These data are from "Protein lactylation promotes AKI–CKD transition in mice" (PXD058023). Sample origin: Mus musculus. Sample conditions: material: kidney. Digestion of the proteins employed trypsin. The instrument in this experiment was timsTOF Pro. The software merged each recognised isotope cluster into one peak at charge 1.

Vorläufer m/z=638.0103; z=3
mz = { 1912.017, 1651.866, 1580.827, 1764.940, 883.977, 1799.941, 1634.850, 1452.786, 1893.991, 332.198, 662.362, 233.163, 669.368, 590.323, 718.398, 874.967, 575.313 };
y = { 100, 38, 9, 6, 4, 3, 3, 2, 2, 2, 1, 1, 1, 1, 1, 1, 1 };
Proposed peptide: FLAEQFHLK(hib)HPFPSK
Probability correct: 30%
Runners-up: n/a
Neutral mass: 1911.009 Da
Ion assignments: a2 233.163 | b3 332.198 | y5 575.313 | y10(2+) 662.362 | y12 1580.827 | y13-NH3 1634.850 | y13 1651.866 | y14 1764.940 | parent 1912.017